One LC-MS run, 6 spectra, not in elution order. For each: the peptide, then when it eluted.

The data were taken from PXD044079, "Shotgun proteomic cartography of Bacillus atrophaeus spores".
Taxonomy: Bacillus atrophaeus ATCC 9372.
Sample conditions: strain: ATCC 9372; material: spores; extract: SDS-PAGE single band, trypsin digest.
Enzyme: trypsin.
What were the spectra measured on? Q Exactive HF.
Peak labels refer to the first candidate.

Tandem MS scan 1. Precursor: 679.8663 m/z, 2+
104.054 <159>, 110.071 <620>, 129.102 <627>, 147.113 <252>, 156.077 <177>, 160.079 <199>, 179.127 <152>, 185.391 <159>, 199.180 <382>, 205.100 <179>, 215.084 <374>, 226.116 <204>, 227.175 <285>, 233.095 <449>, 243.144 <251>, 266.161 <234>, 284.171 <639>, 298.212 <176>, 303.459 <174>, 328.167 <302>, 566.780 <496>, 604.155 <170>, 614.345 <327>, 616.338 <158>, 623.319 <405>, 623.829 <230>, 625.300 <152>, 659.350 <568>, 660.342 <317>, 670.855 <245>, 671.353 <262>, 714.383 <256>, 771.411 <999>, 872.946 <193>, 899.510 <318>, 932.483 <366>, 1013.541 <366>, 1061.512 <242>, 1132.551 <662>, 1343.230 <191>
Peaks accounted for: M immonium 104.054; H immonium 110.071; y1-H2O 129.102; y1 147.113; a2 205.100; b2-H2O 215.084; b2 233.095; internal NK 243.144; y2-H2O 266.161; y2 284.171; b3-H2O 328.167; y11++ 614.345; p-H2O++ 670.855; p-NH3++ 671.353; y6 714.383; y7 771.411; y8 899.510; y9 1013.541
Putative peptide: MTINKGPVAYHK
Chance of being right: 0.99
Eluted at 29.8 min

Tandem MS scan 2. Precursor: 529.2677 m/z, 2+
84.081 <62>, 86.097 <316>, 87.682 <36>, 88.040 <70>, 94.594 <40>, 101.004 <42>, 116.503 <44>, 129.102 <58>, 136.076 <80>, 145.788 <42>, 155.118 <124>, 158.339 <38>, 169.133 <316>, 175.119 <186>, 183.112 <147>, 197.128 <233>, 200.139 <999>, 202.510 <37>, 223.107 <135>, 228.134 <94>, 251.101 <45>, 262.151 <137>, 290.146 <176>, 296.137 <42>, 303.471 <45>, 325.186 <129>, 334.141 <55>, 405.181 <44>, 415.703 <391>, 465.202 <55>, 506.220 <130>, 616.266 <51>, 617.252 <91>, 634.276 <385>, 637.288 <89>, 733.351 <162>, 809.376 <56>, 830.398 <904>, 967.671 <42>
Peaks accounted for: L/I immonium 86.097; D immonium 88.040; internal PV-CO 169.133; y1 175.119; internal PV 197.128; a2 200.139; b2 228.134; y2 290.146; b3 325.186; y7++ 415.703; y4 506.220; y5-H2O 616.266; y5-NH3 617.252; y5 634.276; y6 733.351; y7 830.398
Putative peptide: NLPVQTDDR
Chance of being right: 0.99
Eluted at 38.4 min

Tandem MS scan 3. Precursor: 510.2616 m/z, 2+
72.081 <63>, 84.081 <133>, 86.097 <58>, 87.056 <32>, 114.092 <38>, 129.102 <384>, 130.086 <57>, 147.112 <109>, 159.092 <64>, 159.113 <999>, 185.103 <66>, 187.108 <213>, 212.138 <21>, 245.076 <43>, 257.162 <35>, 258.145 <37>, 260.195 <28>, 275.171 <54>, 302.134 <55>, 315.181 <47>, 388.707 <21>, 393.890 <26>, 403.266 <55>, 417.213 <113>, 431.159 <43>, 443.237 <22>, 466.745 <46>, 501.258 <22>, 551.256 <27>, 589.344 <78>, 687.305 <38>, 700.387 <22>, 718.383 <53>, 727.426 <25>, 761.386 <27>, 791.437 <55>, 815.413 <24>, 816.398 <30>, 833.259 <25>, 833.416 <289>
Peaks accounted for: V immonium 72.081; K-NH3 immonium 84.081; y1-H2O 129.102; y1-NH3 130.086; y1 147.112; W immonium 159.092; a2 159.113; b2 187.108; internal DE 245.076; y2-H2O 257.162; y2-NH3 258.145; y2 275.171; b3 302.134; internal WK 315.181; y3 403.266; y6++ 417.213; internal WKQ 443.237; y7++ 466.745; p-H2O++ 501.258; y4 589.344; y5 718.383; y6 833.416
Putative peptide: SVDEWKQK
Chance of being right: 0.99
Eluted at 22.1 min

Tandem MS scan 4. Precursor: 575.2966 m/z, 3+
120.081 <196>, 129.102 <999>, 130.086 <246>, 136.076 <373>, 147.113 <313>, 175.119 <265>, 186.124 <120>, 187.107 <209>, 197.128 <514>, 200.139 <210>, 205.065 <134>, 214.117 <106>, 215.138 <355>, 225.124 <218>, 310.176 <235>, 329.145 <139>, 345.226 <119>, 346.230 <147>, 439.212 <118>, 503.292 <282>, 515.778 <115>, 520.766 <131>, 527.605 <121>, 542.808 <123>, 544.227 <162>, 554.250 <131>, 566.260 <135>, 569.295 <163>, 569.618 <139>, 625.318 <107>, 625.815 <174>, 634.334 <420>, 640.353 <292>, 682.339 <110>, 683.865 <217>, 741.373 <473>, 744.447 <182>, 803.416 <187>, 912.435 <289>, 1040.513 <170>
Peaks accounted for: y1-H2O 129.102; y1-NH3 130.086; Y immonium 136.076; y1 147.113; internal VN-CO 186.124; internal VN 214.117; a2 215.138; b2-H2O 225.124; y2 310.176; internal DVN 329.145; y3 439.212; y8++ 520.766; y4 554.250; p-H2O+++ 569.295; p-NH3+++ 569.618; y10-H2O++ 625.318; y10-NH3++ 625.815; y10++ 634.334; y5 682.339; y11++ 683.865; y12++ 741.373; y7 912.435; y8 1040.513
Putative peptide: ELDVNIKTEKDEYK
Chance of being right: 0.99
Eluted at 46.8 min

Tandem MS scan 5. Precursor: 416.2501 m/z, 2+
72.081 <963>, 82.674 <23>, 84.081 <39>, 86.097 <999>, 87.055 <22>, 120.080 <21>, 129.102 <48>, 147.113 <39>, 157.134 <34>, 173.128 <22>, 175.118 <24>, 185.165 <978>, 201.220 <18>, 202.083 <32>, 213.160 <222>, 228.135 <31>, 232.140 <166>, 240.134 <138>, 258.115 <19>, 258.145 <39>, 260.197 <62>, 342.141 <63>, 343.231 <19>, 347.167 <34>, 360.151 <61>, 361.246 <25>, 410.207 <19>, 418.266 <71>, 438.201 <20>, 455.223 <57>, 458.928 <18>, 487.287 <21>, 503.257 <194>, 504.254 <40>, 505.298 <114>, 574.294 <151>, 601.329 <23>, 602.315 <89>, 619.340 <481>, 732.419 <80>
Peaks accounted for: V immonium 72.081; K-NH3 immonium 84.081; L/I immonium 86.097; N immonium 87.055; y1-H2O 129.102; y1 147.113; a2 185.165; internal NS 202.083; b2 213.160; internal LN 228.135; y2 260.197; y3-H2O 343.231; internal NSGT 360.151; y3 361.246; y4 418.266; y5-H2O 487.287; y5 505.298; y6-H2O 601.329; y6-NH3 602.315; y6 619.340; y7 732.419
Putative peptide: VLNSGTLK
Chance of being right: 0.99
Apparently also in the isolation window: GSLAGVDGR/2 at m/z 416.22, with y1 175.118; y2 232.140; b3 258.145; y3 347.167; y5 503.257; y6 574.294
Eluted at 30.8 min

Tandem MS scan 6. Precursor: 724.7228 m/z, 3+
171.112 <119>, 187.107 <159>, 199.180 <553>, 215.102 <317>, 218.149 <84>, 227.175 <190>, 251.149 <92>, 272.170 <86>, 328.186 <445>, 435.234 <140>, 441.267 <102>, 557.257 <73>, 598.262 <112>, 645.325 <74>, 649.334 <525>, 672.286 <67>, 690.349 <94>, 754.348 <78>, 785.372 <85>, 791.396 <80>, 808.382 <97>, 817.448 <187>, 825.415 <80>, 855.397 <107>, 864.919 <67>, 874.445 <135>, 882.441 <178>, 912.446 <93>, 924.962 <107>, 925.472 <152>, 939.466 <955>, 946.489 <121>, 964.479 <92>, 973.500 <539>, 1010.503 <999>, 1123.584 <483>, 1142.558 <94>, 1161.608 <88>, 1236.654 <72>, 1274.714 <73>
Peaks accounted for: a2 199.180; y2 218.149; b2 227.175; internal PTDDK 557.257; y17+++ 649.334; y7 817.448; b15++ 864.919; y15++ 874.445; b16-H2O++ 912.446; y16++ 924.962; y8 946.489; y17-H2O++ 964.479; y17++ 973.500; y10 1161.608; y11 1274.714
Putative peptide: ILPTDDKDISKEMQNLLAK
Chance of being right: 0.99
Eluted at 101.9 min